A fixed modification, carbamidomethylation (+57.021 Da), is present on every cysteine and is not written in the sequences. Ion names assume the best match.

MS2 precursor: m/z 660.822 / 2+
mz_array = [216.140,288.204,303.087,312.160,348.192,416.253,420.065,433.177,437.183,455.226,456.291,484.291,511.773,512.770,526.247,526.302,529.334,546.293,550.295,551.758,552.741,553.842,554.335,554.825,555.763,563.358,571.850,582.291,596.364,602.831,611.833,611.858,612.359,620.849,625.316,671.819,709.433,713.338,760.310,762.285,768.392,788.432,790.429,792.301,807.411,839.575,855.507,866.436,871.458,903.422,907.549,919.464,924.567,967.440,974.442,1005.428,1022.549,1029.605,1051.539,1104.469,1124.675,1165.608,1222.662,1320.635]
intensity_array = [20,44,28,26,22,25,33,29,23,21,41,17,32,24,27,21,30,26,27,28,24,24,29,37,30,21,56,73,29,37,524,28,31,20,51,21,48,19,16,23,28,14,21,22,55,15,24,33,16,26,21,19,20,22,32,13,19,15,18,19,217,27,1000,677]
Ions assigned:
288.204,y2
416.253,b4
437.183,y3-H2O
456.291,y4-H3PO4
511.773,y9-H3PO4 2+
529.334,b5
551.758,y9-H2O 2+
611.833,parent-H3PO4 2+
625.316,y5
792.301,y6
807.411,y7-H3PO4
866.436,b8
1022.549,y9-H3PO4
1320.635,parent
Best candidate: LSSKLS(ph)AVS(ph)LR, probability 99%
Formula: C50H95N15O22P2
Calculated monoisotopic mass: 1319.6251 Da
Cleavages seen: 5 of 10
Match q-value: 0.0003
Organism: Homo sapiens
Order not shown by the fragments: L1-K4, A7-V8, L10-R11

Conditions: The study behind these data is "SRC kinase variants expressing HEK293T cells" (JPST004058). Sample from Homo sapiens. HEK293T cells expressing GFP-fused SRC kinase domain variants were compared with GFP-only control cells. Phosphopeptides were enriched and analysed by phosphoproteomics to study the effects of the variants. Proteins were subjected to digestion with trypsin.